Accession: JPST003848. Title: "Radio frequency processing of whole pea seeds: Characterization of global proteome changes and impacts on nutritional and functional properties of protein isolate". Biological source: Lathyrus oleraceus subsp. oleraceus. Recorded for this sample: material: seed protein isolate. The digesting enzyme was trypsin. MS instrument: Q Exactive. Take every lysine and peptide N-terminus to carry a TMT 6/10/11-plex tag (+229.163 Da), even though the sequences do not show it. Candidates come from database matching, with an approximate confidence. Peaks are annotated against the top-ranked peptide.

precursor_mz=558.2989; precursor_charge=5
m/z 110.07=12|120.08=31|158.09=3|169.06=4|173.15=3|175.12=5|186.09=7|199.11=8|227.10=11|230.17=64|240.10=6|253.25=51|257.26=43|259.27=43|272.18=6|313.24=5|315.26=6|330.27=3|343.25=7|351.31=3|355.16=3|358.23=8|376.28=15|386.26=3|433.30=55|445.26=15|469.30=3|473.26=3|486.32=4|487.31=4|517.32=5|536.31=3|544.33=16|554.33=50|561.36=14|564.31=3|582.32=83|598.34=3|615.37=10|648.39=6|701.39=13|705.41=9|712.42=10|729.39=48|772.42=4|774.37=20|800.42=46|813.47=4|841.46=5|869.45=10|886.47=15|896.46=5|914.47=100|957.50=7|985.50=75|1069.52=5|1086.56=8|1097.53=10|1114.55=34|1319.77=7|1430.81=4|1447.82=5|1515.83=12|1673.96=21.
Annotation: y1 at 376.28, y2 at 433.30, y3 at 561.36, y4 at 648.39, y5 at 705.41, y8 at 1319.77, y9 at 1447.82, b1 at 358.23, b2 at 445.26, b3 at 582.32, b4 at 729.39, b5 at 800.42, b6 at 914.47, b7 at 985.50, b8 at 1114.55, y3-NH3 at 544.33, y9-NH3 at 1430.81, b3-H2O at 564.31, b6-H2O at 896.46, b8-NH3 at 1097.53, a3 at 554.33, a4 at 701.39, a6 at 886.47, a7 at 957.50, int AN-CO at 158.09, int AN at 186.09, int EP-CO at 199.11, int EP at 227.10, int PEQ at 355.16, int KE-H2O at 469.30, int QK at 486.32, int KE at 487.31, int EQK at 615.37, int PEQK at 712.42, int PEQKE at 841.46, imm H at 110.07, imm F at 120.08, tag ion at 230.17
Interpretation: QSHFANAEPEQKEQGSQGK [secure, 99%]
Chemical formula: C111[13C]12H194N31[15N]3O39 | Monoisotopic mass: 2786.4556 Da | Intensity explained: 74% | Taxon: Pisum sativum | Neutral mass: 2786.458 Da | Order not fixed by the main ion series: P9-E10, K12-Q14